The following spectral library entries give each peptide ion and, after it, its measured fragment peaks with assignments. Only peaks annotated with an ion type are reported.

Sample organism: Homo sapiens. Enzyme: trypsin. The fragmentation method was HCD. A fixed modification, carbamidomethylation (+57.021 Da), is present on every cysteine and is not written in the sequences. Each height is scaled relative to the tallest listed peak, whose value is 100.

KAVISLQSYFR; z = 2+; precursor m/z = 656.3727
mz:900.455 ab:100 [y7]
mz:1013.542 ab:82 [y8]
mz:1112.608 ab:56 [y9]
mz:1183.645 ab:50 [y10]
mz:700.338 ab:21 [y5]
mz:813.424 ab:21 [y6]
mz:299.207 ab:19 [b3]
mz:412.291 ab:17 [b4]
mz:281.197 ab:17 [b3-18]
mz:572.282 ab:14 [y4]
mz:384.296 ab:11 [a4]
mz:175.119 ab:11 [y1]
mz:200.139 ab:10 [b2]
mz:183.113 ab:8 [b2-17]
mz:647.865 ab:8 [p-17^2+]
mz:282.178 ab:7 [b3-17]
mz:182.129 ab:7 [b2-18]
mz:647.369 ab:5 [p-18^2+]
mz:120.081 ab:4 [imm F]
Match confidence: 0.99

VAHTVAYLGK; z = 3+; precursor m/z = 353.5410
mz:204.136 ab:100 [y2]
mz:136.077 ab:81 [imm Y]
mz:317.221 ab:72 [y3]
mz:209.105 ab:57 [int(AH)]
mz:480.284 ab:57 [y4]
mz:551.325 ab:37 [y5]
mz:129.104 ab:37 [y1-18]
mz:751.444 ab:34 [y7]
mz:471.267 ab:34 [y9-18^2+]
mz:409.223 ab:30 [b4]
mz:110.073 ab:25 [imm H]
mz:147.114 ab:24 [y1]
mz:186.125 ab:24 [y2-18]
mz:579.331 ab:22 [b6]
mz:490.282 ab:21 [b5-18]
mz:391.211 ab:21 [b4-18]
mz:308.175 ab:18 [b3]
mz:130.088 ab:17 [y1-17]
mz:381.228 ab:16 [a4]
mz:508.295 ab:15 [b5]
mz:561.319 ab:14 [b6-18]
mz:207.114 ab:14 [int(AY-28)]
mz:310.154 ab:14 [int(AHT)]
mz:181.110 ab:13 [int(AH-28)]
mz:650.391 ab:12 [y6]
mz:435.748 ab:11 [y8-18^2+]
mz:239.116 ab:11 [int(HT)]
mz:235.110 ab:10 [int(AY)]
mz:436.244 ab:9 [y8-17^2+]
mz:742.392 ab:8 [b7]
mz:292.142 ab:7 [int(AHT-18)]
mz:444.754 ab:7 [y8^2+]
Match confidence: 0.99